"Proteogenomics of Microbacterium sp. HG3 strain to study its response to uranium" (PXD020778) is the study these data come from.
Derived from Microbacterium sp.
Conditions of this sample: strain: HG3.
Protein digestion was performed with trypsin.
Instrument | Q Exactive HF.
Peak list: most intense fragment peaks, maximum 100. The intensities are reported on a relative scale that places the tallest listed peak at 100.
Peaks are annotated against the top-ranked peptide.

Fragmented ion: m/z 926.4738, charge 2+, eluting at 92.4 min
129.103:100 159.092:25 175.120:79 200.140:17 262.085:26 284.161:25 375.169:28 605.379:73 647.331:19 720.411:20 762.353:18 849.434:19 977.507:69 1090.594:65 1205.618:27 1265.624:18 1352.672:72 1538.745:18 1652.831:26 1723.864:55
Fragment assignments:
y1	175.120
y5	605.379
y6	720.411
y7	849.434
y8	977.507
y9	1090.594
y10	1205.618
y11	1352.672
y12	1538.745
y14	1652.831
y15	1723.864
b2	200.140
b6	647.331
b7	762.353
imm(W)	159.092
Candidates:
1) KAGGWFDIQEDGILFR	99%
Elemental formula: C86H126N22O24; Calculated mass: 1850.9315 Da; Mass error: +0.8 ppm; Bonds covered: 11 of 15; Observed mass: 1850.933 Da; Order taken from the database: G12-F15